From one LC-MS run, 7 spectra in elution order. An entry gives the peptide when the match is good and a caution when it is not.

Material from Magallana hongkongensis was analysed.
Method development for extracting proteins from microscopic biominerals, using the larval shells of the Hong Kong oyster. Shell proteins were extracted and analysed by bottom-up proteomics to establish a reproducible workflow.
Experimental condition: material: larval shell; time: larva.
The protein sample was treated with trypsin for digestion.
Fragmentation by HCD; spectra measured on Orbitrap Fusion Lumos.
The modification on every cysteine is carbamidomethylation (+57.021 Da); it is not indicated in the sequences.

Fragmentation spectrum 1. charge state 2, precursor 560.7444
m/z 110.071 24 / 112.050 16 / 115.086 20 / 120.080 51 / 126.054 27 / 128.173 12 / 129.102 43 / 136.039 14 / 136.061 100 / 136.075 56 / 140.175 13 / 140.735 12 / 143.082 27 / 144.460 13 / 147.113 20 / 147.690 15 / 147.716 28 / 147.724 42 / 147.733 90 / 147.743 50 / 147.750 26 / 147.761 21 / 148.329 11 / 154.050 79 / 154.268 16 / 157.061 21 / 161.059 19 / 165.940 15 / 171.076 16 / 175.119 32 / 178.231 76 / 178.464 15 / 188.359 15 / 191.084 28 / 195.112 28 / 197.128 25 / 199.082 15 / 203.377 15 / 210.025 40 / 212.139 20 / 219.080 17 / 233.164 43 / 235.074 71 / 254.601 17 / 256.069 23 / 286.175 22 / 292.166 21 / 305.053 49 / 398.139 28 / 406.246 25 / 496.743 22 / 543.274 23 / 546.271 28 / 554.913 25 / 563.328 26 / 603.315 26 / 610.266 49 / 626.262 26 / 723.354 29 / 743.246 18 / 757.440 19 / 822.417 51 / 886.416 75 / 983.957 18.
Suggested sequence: SM[+15.9949]YIANM[+15.9949]MK
Confidence: 0.50
Runners-up: SM[+15.9949]YIANMM[+15.9949]K (confidence 0.45)
Measured neutral mass: 1119.474 Da
Explained peaks for the leading candidate:
mz,ion
886.416,y7
235.074,b2
136.075,Imm-Y
822.417,y7-CH4SO
610.266,y5
129.102,y1-H2O
723.354,y6
398.139,b3
546.271,y5-CH4SO
147.113,y1
171.076,b2-CH4SO

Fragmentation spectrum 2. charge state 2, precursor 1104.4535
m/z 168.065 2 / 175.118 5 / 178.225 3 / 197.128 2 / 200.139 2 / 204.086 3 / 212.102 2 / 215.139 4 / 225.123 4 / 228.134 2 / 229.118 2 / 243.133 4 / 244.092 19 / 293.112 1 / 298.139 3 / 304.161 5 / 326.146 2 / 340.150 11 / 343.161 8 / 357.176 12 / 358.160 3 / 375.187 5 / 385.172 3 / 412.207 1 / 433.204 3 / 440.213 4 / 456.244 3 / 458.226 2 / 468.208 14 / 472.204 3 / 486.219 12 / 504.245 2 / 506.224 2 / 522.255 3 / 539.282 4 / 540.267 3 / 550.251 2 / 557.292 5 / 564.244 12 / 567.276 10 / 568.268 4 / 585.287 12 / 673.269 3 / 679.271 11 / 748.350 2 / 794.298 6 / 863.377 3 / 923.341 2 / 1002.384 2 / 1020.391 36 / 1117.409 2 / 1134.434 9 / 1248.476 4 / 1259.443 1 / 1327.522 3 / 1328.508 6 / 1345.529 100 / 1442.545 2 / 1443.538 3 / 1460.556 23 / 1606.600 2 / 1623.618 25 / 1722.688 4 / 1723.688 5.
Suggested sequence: ELDQVYDPNNPEDDMEER
Confidence: 0.99
Cleavages seen: 16 of 17; Measured neutral mass: 2206.892 Da
Explained peaks:
mz,ion
1345.529,y11
1020.391,y8
1623.618,y13
1460.556,y12
244.092,internal DQ
468.208,b4-H2O
486.219,b4
585.287,b5
357.176,internal LDQ
564.244,y4
679.271,y5
340.150,b3-H2O
567.276,b5-H2O
1134.434,y9
343.161,internal DQV
1328.508,y11-NH3
794.298,y6
1723.688,y14 isotope
557.292,a5
304.161,y2
175.118,y1
243.133,b2
1248.476,y10
1722.688,y14
225.123,b2-H2O
215.139,a2
673.269,y11^2+
1443.538,y12-NH3
358.160,b3
1327.522,y11-H2O
863.377,b7
456.244,internal LDQV
433.204,y3
748.350,b6
1606.600,y13-NH3
1442.545,y12-H2O
1117.409,y9-NH3
506.224,internal DQVY
923.341,y7
326.146,internal PNN
1002.384,y8-H2O
200.139,internal QV-CO
212.102,internal PN
458.226,a4
229.118,internal LD
228.134,internal QV

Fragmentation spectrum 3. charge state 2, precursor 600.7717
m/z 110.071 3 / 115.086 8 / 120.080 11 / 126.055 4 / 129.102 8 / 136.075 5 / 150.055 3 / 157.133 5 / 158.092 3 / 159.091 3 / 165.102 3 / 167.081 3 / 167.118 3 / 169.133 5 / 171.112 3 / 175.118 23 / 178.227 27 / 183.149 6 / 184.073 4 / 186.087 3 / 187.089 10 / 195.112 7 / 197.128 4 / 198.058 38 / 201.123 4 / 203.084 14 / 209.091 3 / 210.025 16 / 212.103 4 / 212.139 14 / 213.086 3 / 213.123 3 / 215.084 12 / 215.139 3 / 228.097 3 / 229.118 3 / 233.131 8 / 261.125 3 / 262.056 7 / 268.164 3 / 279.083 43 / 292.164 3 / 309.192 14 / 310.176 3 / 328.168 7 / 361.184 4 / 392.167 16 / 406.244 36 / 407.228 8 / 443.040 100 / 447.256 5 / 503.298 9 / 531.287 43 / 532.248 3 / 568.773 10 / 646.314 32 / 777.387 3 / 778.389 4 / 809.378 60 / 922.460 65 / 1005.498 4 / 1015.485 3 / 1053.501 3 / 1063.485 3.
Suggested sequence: M[+15.9949]MLYDGLADR
Confidence: 0.80
Runners-up: MM[+15.9949]LYDGLADR (confidence 0.15)
Measured neutral mass: 1199.529 Da
Explained peaks for the leading candidate:
mz,ion
922.460,y8
809.378,y7
279.083,b2
531.287,y5
646.314,y6
175.118,y1
392.167,b3
215.084,b2-CH4SO
568.773,parent-CH4SO^2+
328.168,b3-CH4SO
136.075,Imm-Y
361.184,y3
158.092,y1-NH3
1053.501,y9

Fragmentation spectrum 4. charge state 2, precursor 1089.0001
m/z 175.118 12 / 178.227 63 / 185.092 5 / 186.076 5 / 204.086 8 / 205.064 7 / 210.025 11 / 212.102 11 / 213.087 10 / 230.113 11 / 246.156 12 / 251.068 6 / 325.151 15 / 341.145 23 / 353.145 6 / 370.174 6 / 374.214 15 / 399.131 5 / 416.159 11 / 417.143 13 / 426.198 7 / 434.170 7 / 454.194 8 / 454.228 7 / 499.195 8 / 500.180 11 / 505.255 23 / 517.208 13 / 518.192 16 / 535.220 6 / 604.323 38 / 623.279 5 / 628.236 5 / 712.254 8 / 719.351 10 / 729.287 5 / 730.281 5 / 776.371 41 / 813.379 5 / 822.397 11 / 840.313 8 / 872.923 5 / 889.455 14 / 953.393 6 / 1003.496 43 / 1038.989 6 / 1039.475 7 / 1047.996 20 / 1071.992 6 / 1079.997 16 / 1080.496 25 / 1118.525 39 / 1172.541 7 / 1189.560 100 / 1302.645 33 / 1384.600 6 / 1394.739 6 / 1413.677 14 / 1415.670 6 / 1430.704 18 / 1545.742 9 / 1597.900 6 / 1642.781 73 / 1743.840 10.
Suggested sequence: QTGM[+15.9949]TPDQIADNLGDVMQAR
Confidence: 0.99
Cleavages seen: 17 of 19; Measured neutral mass: 2175.986 Da
Explained peaks:
mz,ion
1189.560,y11
1642.781,y15
1003.496,y9
776.371,y7
1118.525,y10
604.323,y5
1302.645,y12
1080.496,parent-NH3^2+
341.145,internal PDQ
505.255,y4
1430.704,y13
518.192,b5-NH3
1079.997,parent-H2O^2+
374.214,y3
889.455,y8
1413.677,y13-NH3
417.143,b4-NH3
517.208,b5-H2O
175.118,y1
246.156,y2
416.159,b4-H2O
230.113,b2
212.102,b2-H2O
213.087,b2-NH3
1743.840,y16
719.351,y6
1545.742,y14
434.170,b4
205.064,internal GM[+15.9949]
1172.541,y11-NH3
454.228,internal PDQI
535.220,b5
1384.600,b13-NH3
370.174,b4-CH4SO
813.379,y15-NH3^2+
729.287,b7-H2O

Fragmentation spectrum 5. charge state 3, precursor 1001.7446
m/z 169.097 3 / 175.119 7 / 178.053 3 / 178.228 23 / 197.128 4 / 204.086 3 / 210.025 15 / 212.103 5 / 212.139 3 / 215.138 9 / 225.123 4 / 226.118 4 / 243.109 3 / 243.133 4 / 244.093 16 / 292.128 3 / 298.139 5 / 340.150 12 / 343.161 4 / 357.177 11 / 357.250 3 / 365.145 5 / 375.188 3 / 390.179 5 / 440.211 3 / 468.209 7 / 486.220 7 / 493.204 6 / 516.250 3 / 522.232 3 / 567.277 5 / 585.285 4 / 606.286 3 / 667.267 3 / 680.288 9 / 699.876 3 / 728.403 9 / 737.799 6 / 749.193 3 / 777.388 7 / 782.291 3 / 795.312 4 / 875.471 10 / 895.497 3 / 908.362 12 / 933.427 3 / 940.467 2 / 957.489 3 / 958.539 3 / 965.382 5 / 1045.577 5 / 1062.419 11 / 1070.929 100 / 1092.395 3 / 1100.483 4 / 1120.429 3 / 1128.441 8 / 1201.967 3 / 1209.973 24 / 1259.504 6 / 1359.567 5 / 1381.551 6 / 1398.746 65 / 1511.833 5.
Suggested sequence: ELDQVYDPNNPEDDMEERYEEMSR
Confidence: 0.99
Cleavages seen: 12 of 23; Measured neutral mass: 3002.212 Da
Explained peaks:
mz,ion
1070.929,y17^2+
1209.973,y19^2+
244.093,internal DQ
340.150,b3-H2O
908.362,y14^2+
1062.419,y17-NH3^2+
357.177,internal LDQ
680.288,y10^2+
215.138,a2
1128.441,y18^2+
486.220,b4
468.209,b4-H2O
175.119,y1
1259.504,y20^2+
737.799,y11^2+
1359.567,y10
965.382,y15^2+
567.277,b5-H2O
212.103,internal PN
585.285,b5
243.133,b2
225.123,b2-H2O
343.161,internal DQV
795.312,y12^2+
667.267,internal PNNPED
522.232,y4

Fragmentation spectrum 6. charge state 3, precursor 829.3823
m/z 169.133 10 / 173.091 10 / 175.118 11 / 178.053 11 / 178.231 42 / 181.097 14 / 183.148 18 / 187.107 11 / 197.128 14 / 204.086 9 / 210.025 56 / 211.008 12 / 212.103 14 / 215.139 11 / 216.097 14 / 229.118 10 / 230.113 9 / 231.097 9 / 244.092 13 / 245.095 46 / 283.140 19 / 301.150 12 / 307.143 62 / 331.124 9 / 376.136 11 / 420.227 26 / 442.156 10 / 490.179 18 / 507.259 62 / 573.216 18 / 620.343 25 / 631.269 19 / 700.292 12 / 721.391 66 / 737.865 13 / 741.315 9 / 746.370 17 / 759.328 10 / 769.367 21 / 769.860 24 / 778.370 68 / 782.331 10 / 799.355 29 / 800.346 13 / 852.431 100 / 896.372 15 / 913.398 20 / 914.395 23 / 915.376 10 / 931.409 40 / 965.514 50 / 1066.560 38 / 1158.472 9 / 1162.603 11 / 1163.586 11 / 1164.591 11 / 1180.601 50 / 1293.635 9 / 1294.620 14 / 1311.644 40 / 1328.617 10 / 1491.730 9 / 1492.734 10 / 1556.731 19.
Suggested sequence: ATQDNTSVNPM[+15.9949]MNTLMTLSLCK
Confidence: 0.98
Cleavages seen: 14 of 21; Measured neutral mass: 2485.125 Da
Explained peaks:
mz,ion
852.431,y7
778.370,y13^2+
721.391,y6
307.143,y2
507.259,y4
965.514,y8
1180.601,y10
245.095,internal PM[+15.9949]
1311.644,y11
931.409,b9
1066.560,y9
799.355,b8-H2O
420.227,y3
620.343,y5
769.860,y13-NH3^2+
914.395,b9-H2O isotope
769.367,y13-H2O^2+
913.398,b9-H2O
283.140,b3-H2O
631.269,b6
490.179,internal NPM[+15.9949]M
746.370,y13-CH4SO^2+
197.128,internal TL-H2O
1294.620,y11-NH3
212.103,internal NP
216.097,internal NT
244.092,internal QD
800.346,b8-NH3
301.150,b3
700.292,b7-H2O
215.139,internal TL
1162.603,y10-H2O
1164.591,y10-NH3 isotope
1163.586,y10-NH3
187.107,internal SV
376.136,internal PM[+15.9949]M
1492.734,y13-CH4SO isotope
173.091,b2
1293.635,y11-H2O
331.124,internal DNT
230.113,internal TQ
1491.730,y13-CH4SO
1158.472,b11-NH3

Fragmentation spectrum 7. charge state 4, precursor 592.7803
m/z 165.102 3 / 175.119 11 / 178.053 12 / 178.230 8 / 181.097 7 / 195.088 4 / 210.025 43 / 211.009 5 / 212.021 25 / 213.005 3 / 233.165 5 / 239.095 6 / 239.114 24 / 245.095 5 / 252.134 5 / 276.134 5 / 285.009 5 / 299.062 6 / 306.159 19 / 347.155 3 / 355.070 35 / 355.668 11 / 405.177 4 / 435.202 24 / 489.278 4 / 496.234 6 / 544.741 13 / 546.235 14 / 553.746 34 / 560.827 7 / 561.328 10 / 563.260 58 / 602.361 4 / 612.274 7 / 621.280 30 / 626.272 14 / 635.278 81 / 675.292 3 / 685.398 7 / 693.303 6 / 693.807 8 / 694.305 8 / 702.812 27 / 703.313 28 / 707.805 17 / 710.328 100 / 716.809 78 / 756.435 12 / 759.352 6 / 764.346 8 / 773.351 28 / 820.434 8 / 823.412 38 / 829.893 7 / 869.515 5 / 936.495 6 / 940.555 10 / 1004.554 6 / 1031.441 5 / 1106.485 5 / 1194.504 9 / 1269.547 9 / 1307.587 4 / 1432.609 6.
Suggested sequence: THTGEVTHQDYYLLFQEMR
Confidence: 0.99
Cleavages seen: 11 of 18; Measured neutral mass: 2367.092 Da
Explained peaks:
mz,ion
710.328,y5
635.278,b11^2+
716.809,b12^2+
563.260,y4
823.412,y6
553.746,b10^2+
773.351,b13^2+
435.202,y3
239.114,b2
306.159,y2
707.805,b12-H2O^2+
626.272,b11-H2O^2+
546.235,y4-NH3
544.741,b10-H2O^2+
175.119,y1
355.668,y5^2+
1269.547,b11
764.346,b13-H2O^2+
829.893,b14^2+
496.234,b9^2+
936.495,y7
1432.609,b12
693.303,y5-NH3
276.134,internal FQ
1106.485,b10
405.177,internal FQE
347.155,y5-NH3^2+